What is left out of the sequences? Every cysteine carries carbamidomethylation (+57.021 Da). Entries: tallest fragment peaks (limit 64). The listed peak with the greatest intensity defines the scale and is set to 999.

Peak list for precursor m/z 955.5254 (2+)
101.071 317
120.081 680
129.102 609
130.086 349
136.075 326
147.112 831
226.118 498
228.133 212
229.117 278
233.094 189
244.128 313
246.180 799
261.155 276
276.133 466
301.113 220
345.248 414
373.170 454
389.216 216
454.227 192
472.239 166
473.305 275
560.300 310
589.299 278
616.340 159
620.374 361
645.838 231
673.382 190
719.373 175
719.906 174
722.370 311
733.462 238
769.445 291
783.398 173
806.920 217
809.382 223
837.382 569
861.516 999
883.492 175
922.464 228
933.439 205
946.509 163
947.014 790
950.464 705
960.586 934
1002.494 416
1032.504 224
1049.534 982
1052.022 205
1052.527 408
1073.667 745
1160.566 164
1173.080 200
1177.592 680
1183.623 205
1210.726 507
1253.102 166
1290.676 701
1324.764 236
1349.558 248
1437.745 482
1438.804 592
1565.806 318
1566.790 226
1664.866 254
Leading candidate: GSVEVNNHLVGALFQVVK - toss-up, 50% or GSVEVNNHLVGAIFQVVK - toss-up, 50%
Mass alone cannot separate the I and L versions.
Precursor neutral mass: 1909.036 Da
Explained peaks (first sequence): 101.071 immonium Q; 120.081 immonium F; 129.102 y1-18; 130.086 y1-17; 147.112 y1; 226.118 b3-18; 228.133 int. QV; 229.117 int. VE; 244.128 b3; 246.180 y2; 276.133 int. FQ; 345.248 y3; 373.170 b4; 389.216 int. LFQ; 454.227 b5-18; 472.239 b5; 473.305 y4; 589.299 b12^2; 620.374 y5; 645.838 b13^2; 719.373 b14^2; 719.906 y13^2; 733.462 y6; 769.445 y14^2; 783.398 b15^2; 809.382 a8; 837.382 b8; 861.516 y8; 883.492 y16^2; 922.464 a9; 933.439 b9-17; 947.014 precursor-17^2; 950.464 b9; 960.586 y9; 1032.504 b10-17; 1049.534 b10; 1073.667 y10; 1160.566 b12-17; 1177.592 b12; 1210.726 y11; 1290.676 b13; 1324.764 y12; 1437.745 b14; 1438.804 y13; 1565.806 b15; 1664.866 b16

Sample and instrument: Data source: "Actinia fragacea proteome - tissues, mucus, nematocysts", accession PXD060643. Derived from Actinia fragacea. Conditions of this sample: material: nematocysts; extract: SDT buffer protein extract, trypsin digest. Cleavage enzyme: trypsin. Instrument = Q Exactive HF.